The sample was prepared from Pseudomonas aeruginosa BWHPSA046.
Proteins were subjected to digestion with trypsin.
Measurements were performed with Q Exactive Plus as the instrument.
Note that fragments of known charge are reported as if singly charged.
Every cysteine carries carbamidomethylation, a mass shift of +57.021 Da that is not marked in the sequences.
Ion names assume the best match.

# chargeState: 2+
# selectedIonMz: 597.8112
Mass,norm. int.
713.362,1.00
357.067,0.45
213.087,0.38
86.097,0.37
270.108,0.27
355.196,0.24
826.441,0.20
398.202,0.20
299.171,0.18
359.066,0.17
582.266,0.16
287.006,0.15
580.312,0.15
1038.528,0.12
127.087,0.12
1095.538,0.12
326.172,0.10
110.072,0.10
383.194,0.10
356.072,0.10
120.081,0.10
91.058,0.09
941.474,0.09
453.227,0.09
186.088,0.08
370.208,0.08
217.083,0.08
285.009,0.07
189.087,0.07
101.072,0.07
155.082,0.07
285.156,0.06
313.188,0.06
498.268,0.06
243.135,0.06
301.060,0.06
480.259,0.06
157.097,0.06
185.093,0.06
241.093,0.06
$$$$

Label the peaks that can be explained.
y3 +HEL = 398.202, y6 +PFA = 713.362, y7 +L = 826.441, y8 +D = 941.474, y9 +P = 1038.528, y10 +G = 1095.538, b2 +VG = 157.097, y2-H2O = 243.135, int. GPD = 270.108, int. PDL = 326.172, int. GPDL = 383.194, int. PFAH = 453.227, int. PFAHE = 582.266, immonium L/I = 86.097, immonium H = 110.072, immonium F = 120.081

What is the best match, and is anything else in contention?
#1 VGPDLPFAHEL [99%]

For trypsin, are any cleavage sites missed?
Count: 0.